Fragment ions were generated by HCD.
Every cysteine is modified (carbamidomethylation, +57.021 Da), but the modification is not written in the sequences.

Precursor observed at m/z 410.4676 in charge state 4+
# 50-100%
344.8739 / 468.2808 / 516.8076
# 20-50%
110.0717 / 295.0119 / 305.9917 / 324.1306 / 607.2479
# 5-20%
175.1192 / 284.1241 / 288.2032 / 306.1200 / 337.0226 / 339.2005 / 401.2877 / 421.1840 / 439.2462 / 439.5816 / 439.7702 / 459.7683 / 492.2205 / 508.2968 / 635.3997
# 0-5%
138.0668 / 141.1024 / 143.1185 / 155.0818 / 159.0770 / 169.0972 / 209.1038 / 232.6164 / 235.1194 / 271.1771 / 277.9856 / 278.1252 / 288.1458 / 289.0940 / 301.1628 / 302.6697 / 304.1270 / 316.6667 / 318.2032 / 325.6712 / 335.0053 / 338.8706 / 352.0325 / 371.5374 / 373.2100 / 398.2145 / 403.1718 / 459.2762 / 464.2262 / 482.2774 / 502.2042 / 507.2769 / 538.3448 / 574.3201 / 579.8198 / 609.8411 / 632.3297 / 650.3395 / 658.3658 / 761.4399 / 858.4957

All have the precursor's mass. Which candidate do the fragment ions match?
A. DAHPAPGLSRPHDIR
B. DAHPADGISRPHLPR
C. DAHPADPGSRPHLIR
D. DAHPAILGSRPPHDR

Option: C; peptide: DAHPADPGSRPHLIR. The number of matched b and y ions is 9 for A, 12 for B, 19 for C and 8 for D.

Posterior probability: 99%
Annotated peaks: {"344.8739": "y9^3", "468.2808": "y8^2", "516.8076": "y9^2", "324.1306": "b3", "607.2479": "b6", "110.0717": "imm(H)", "439.7702": "y7^2", "306.1200": "b3-H2O", "175.1192": "y1", "284.1241": "int PAD", "421.1840": "b4", "492.2205": "b5", "635.3997": "y5", "459.7683": "y8-NH3^2", "508.2968": "y9-NH3^2", "401.2877": "y3", "439.5816": "y12^3 M+1", "439.2462": "y12^3", "288.2032": "y2", "209.1038": "int AH", "403.1718": "b4-H2O", "235.1194": "int HP", "609.8411": "y11^2", "141.1024": "int PA-CO", "169.0972": "int PA", "159.0770": "a2", "301.1628": "int GSR", "155.0818": "int PG", "574.3201": "y10^2", "459.2762": "y8-H2O^2", "632.3297": "int PGSRPH", "658.3658": "y12^2", "398.2145": "int PGSR", "271.1771": "y2-NH3", "538.3448": "y4", "464.2262": "a5", "304.1270": "b6^2", "318.2032": "y5^2"}